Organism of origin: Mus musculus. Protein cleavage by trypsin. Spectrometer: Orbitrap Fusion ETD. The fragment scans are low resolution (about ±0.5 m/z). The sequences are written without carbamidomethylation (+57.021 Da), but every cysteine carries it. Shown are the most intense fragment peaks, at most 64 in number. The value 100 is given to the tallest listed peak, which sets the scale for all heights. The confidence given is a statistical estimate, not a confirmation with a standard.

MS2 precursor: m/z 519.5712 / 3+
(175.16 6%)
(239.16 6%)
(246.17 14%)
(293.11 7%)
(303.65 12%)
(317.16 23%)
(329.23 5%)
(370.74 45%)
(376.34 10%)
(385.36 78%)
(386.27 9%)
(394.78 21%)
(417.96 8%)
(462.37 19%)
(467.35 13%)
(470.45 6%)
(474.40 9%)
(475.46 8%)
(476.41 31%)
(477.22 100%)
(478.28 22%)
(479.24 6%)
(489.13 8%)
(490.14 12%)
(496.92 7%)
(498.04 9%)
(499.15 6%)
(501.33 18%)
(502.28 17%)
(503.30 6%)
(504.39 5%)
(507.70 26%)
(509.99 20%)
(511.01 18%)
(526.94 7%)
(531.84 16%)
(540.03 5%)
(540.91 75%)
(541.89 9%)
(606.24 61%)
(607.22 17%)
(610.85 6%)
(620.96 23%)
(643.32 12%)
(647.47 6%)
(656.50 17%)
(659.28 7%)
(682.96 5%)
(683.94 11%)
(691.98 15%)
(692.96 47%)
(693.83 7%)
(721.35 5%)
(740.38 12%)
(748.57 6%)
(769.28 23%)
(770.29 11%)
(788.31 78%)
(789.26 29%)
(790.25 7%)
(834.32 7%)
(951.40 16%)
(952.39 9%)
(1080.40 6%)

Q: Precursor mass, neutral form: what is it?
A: 1555.692 Da; that is (m/z − 1.00728) times 3.

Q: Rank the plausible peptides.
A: ATVKDSGEYECAAR
Estimated confidence: near certain, 99%
Runners-up: none in contention

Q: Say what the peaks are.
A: 477.22 = y4; 788.31 = b8; 385.36 = y6^2; 540.91 = b10^2; 606.24 = y5; 692.96 = y12^2; 476.41 = b9^2; 789.26 = b8 M+1; 317.16 = y3; 769.28 = y6; 620.96 = b11^2; 394.78 = b8^2; 462.37 = y12^3; 656.50 = b12^2; 607.22 = y5 M+1; 531.84 = b10-H2O^2; 951.40 = b9; 691.98 = b13^2; 246.17 = y2; 467.35 = b9-H2O^2; 303.65 = y5^2; 643.32 = y11^2; 770.29 = y6 M+1; 683.94 = y12-H2O^2; 952.39 = b9 M+1; 659.28 = b7; 239.16 = y4^2; 175.16 = y1; 1080.40 = b10; 682.96 = b13-H2O^2

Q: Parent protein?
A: Platelet-derived growth factor receptor alpha (Pdgfra, P26618), residues 280 to 293.